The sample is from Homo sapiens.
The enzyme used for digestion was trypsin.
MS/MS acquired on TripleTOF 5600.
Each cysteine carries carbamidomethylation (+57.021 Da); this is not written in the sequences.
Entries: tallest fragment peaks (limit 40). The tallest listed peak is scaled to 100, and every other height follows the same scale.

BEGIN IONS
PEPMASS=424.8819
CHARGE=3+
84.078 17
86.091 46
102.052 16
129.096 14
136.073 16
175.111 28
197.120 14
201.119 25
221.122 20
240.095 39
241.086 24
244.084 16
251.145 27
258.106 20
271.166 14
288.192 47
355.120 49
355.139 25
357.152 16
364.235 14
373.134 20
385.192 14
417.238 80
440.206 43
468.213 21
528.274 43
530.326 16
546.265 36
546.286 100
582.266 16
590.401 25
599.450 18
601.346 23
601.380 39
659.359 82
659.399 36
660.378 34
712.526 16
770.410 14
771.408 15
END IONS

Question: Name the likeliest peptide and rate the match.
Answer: EQDLQLEELR [0.99]

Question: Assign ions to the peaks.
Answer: 102.05 (a1+); 240.10 (b2-H2O+); 241.09 (b2-NH3+); 258.11 (b2+); 355.12 (b3-H2O+); 373.13 (b3+); 417.24 (y3+); 468.21 (b4-H2O+); 528.27 (y4-H2O+); 546.29 (y4+); 659.36 (y5+); 770.41 (y6-NH3+)

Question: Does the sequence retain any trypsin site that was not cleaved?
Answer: No missed sites.

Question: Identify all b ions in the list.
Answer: b2 and b3.

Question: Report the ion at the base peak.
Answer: For m/z 546.286, the assignment is y4+: the last 4 residues (EELR), charge 1+.

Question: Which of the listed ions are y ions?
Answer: y3, y4 and y5.